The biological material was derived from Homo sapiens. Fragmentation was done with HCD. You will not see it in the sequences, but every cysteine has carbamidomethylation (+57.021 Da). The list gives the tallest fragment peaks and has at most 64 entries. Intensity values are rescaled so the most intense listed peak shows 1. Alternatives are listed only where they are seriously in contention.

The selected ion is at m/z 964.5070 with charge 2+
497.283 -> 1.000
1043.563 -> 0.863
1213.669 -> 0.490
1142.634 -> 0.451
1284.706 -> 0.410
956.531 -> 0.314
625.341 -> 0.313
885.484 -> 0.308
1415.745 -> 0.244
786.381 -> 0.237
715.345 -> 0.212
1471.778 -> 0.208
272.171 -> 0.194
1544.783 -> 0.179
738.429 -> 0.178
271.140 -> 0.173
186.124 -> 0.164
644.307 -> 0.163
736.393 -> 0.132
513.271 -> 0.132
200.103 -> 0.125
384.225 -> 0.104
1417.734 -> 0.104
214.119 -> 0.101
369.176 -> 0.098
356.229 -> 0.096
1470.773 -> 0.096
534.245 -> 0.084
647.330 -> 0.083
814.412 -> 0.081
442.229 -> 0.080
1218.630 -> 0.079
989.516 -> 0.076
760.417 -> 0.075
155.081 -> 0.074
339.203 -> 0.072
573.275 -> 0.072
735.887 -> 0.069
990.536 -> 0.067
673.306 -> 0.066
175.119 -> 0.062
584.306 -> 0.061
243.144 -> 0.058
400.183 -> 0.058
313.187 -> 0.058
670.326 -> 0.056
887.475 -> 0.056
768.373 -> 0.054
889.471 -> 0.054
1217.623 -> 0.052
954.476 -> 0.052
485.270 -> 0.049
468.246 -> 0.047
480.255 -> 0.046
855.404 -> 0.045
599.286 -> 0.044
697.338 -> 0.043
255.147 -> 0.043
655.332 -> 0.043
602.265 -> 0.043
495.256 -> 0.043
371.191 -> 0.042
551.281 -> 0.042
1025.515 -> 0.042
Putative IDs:
* AAGALEMAAVSAFLQPGAPR 0.99
Precursor error: +0.5 ppm
Bonds covered: 14 of 19
Taxon: Homo sapiens
Observed mass: 1926.999 Da
Order not fixed by the main ion series: A1-G3, A12-F13, P16-A18
What each peak is: 497.283 [y5]; 1043.563 [y10]; 1213.669 [y12]; 1142.634 [y11]; 1284.706 [y13]; 956.531 [y9]; 625.341 [y6]; 1415.745 [y14]; 786.381 [b9]; 715.345 [b8]; 272.171 [y2]; 1544.783 [y15]; 738.429 [y7]; 271.140 [b4]; 644.307 [b7]; 513.271 [b6]; 200.103 [b3]; 384.225 [b5]; 356.229 [a5]; 155.081 [PG internal]; 339.203 [LQP internal]; 175.119 [y1]; 243.144 [a4]; 313.187 [AGAL internal]; 768.373 [b9-H2O]; 954.476 [b11-H2O]; 485.270 [a6]; 480.255 [y5-NH3]; 697.338 [b8-H2O]; 255.147 [y2-NH3]; 495.256 [b6-H2O]; 371.191 [GALE internal]; 1025.515 [b12-H2O]